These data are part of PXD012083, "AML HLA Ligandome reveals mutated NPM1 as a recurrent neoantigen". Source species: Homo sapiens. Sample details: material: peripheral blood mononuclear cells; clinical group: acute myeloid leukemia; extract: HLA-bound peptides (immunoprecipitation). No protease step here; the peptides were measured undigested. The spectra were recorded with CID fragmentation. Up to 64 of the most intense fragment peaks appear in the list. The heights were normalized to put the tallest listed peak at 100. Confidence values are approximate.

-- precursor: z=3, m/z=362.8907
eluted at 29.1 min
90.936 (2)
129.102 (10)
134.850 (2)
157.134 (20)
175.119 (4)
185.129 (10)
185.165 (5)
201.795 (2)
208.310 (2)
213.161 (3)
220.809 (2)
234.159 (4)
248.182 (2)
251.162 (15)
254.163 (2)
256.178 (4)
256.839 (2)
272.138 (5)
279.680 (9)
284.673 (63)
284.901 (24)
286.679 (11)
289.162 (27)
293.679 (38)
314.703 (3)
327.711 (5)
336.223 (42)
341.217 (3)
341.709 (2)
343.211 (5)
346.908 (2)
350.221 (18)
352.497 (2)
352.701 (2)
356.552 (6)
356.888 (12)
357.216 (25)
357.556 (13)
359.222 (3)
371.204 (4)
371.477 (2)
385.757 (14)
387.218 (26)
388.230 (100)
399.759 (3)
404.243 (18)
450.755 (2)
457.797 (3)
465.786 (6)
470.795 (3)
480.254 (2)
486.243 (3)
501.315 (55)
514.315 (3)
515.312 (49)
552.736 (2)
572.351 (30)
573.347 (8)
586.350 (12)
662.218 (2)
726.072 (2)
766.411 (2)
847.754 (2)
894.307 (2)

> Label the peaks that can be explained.
- 175.119: y1
- 289.162: y2
- 388.230: y3
- 501.315: y4
- 251.162: y4^2
- 572.351: y5
- 286.679: y5^2
- 465.786: y8^2
- 256.178: b2
- 387.218: b3
- 515.312: b4
- 586.350: b5
- 293.679: b5^2
- 350.221: b6^2
- 399.759: b7^2
- 272.138: y2-NH3
- 371.204: y3-NH3
- 284.673: b5-H2O^2
- 341.217: b6-H2O^2
- 341.709: b6-NH3^2
- 359.222: a3
- 356.888: p-H2O^3
- 357.216: p-NH3^3
- 157.134: AL-CO internal
- 185.129: AL internal
- 185.165: LV-CO internal
- 213.161: LV internal

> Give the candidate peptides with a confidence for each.
RVMKALVNR (prob. 0.99)

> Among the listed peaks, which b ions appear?
b2, b3, b4, b5, b6 and b7.

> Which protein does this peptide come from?
FACT complex subunit SSRP1 (SSRP1, Q08945), residues 316 to 324.

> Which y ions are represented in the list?
y1, y2, y3, y4, y5 and y8.